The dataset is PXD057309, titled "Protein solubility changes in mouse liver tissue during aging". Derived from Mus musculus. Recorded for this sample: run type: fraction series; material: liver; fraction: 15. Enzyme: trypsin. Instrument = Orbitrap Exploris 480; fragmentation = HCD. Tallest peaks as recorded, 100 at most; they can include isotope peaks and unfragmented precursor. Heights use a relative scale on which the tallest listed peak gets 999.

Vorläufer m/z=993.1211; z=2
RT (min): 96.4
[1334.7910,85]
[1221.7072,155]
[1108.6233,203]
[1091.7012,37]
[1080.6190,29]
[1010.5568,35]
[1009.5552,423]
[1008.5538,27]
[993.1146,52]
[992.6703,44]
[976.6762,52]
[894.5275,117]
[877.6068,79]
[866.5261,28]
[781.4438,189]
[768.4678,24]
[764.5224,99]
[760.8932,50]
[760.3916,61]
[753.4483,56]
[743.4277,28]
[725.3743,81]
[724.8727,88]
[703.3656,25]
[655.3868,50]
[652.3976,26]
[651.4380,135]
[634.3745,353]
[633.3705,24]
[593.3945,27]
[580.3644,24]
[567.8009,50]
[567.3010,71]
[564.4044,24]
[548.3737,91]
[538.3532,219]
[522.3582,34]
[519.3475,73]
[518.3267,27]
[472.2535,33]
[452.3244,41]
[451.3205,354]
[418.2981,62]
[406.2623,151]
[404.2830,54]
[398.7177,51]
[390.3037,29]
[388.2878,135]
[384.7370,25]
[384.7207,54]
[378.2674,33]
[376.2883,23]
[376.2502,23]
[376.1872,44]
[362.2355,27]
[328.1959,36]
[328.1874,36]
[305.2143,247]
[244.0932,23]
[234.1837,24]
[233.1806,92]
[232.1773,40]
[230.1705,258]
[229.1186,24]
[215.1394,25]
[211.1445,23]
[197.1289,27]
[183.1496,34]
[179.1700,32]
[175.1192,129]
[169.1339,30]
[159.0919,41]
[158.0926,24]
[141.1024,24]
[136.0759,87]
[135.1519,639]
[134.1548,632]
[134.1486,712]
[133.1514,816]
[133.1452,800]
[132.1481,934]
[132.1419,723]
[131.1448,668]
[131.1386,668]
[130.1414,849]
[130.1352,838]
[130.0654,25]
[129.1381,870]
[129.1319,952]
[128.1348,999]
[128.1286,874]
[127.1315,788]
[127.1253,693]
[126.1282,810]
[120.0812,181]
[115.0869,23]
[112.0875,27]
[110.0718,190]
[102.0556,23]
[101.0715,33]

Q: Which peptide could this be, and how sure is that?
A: [TMTpro]-TLDFIDVLLLSK[TMTpro] - fairly high, 90%

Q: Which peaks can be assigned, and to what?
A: [(128.1348, "reporter"), (129.1319, "reporter"), (132.1481, "reporter"), (128.1286, "reporter"), (129.1381, "reporter"), (130.1414, "reporter"), (130.1352, "reporter"), (133.1514, "reporter"), (126.1282, "reporter"), (133.1452, "reporter"), (127.1315, "reporter"), (132.1419, "reporter"), (134.1486, "reporter"), (127.1253, "reporter"), (131.1448, "reporter"), (131.1386, "reporter"), (135.1519, "reporter"), (134.1548, "reporter"), (1009.5552, "b6"), (451.3205, "y1"), (634.3745, "b3"), (305.2143, "cleaved tag"), (538.3532, "y2"), (1108.6233, "b7"), (781.4438, "b4"), (120.0812, "F immonium"), (1221.7072, "b8"), (406.2623, "b1"), (651.4380, "y3"), (894.5275, "b5"), (764.5224, "y4"), (1334.7910, "b9"), (877.6068, "y5"), (519.3475, "b2"), (753.4483, "a4"), (976.6762, "y6"), (993.1146, "precursor(2+)"), (376.1872, "int. LDF"), (452.3244, "y1 iso1"), (1091.7012, "y7"), (328.1874, "int. IDV"), (1010.5568, "b6 iso1"), (378.2674, "a1"), (229.1186, "int. LD")]

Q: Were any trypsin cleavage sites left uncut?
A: There are none.

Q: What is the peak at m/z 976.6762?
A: The m/z 976.6762 peak is y6, meaning the last 6 residues (VLLLSK), charge 1+.

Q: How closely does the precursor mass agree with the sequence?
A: m/z calculated: 993.1126. Resulting error: +8.6 ppm.

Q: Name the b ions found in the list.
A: b1, b2, b3, b4, b5, b6, b7, b8 and b9.